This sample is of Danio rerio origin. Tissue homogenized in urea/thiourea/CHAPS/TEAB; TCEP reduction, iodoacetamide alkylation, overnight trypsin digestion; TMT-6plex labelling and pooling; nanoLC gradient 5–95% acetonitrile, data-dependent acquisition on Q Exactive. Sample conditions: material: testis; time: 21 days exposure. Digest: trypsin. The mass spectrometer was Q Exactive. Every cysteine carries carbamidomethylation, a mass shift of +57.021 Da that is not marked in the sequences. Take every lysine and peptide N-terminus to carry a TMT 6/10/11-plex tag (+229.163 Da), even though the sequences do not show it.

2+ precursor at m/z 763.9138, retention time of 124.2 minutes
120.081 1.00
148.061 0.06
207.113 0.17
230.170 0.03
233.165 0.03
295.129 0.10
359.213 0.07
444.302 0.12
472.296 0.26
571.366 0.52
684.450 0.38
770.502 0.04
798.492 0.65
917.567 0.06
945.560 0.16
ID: EIVLNFLSSFE (prob. 0.99)
Modified residues: only the fixed ones | Precursor mass error: -6.6 ppm | Cleavages seen: 8 of 10 | Protein: ATP synthase subunit alpha (atp5fa1, Q08BA1) | Species: Danio rerio
Annotation:
148.061: y1 +E
295.129: y2 +F
359.213: b1 +E
472.296: b2 +I
571.366: b3 +V
684.450: b4 +L
798.492: b5 +N
945.560: b6 +F
444.302: a2
770.502: a5
917.567: a6
120.081: imm. F
230.170: intact tag